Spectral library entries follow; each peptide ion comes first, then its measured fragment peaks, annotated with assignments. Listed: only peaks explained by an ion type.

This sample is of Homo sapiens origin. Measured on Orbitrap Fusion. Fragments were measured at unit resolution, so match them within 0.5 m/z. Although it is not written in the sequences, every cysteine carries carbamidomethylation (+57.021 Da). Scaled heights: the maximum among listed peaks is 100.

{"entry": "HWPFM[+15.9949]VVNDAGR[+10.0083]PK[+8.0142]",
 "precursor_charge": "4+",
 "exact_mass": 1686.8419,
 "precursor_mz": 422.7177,
 "mz_values": [155.07, 159.08, 234.16, 252.09, 273.92, 296.15, 324.13, 475.22, 546.29, 568.21, 569.22, 661.33, 775.36, 776.32, 874.39],
 "intensity_values": [33, 25, 16, 37, 30, 49, 100, 61, 63, 55, 26, 33, 56, 21, 17],
 "label": ["y1", "immonium W", "y2-H2O", "y2", "y5 2+", "a2", "b2", "y4", "y5", "b4", "b4 isotope", "y6", "y7", "y7 isotope", "y8"]}
Confidence: 0.99

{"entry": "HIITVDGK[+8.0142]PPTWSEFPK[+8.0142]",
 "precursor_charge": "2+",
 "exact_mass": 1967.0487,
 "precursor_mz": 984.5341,
 "mz_values": [223.16, 234.10, 251.11, 252.08, 346.18, 364.16, 399.22, 447.21, 465.27, 546.26, 564.27, 679.35, 680.32, 736.43, 785.50, 859.15, 872.47, 873.52, 975.55, 999.47, 1078.47, 1096.50, 1097.48, 1289.62, 1290.61, 1353.57, 1386.70, 1387.69, 1388.70, 1404.62, 1405.62, 1503.63, 1504.61, 1604.68, 1605.73, 1717.71, 1718.72],
 "intensity_values": [76, 9, 61, 29, 33, 22, 9, 10, 9, 9, 9, 15, 6, 6, 8, 8, 13, 9, 7, 10, 8, 100, 38, 27, 10, 6, 8, 11, 9, 18, 11, 8, 7, 11, 11, 22, 16],
 "label": ["a2", "y2-H2O", "b2", "y2", "b3-H2O", "b3", "y3", "b4-H2O", "b4", "b5-H2O", "b5", "b6", "b6 isotope", "b7", "b14 2+", "b15 2+ or y15 2+", "b8", "b8 isotope", "prec-H2O 2+", "y8", "y9-H2O", "y9", "y9 isotope", "y11", "y11 isotope", "b12", "y12-H2O", "y12-NH3", "y12-NH3 isotope", "y12", "y12 isotope", "y13", "y13 isotope", "y14", "y14 isotope", "y15", "y15 isotope"]}
Confidence: 0.99

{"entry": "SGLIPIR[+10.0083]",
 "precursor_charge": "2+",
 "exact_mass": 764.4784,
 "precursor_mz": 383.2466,
 "mz_values": [86.15, 117.11, 167.09, 185.15, 258.06, 280.16, 298.19, 377.23, 395.25, 396.24, 508.31, 509.34, 621.40, 678.40],
 "intensity_values": [100, 5, 6, 31, 9, 9, 4, 15, 50, 5, 17, 4, 4, 4],
 "label": ["immonium L/I", "a2", "y1-H2O", "y1", "b3", "y2-H2O", "y2", "y3-H2O", "y3", "y3 isotope", "y4", "y4 isotope", "y5", "y6"]}
Confidence: 0.99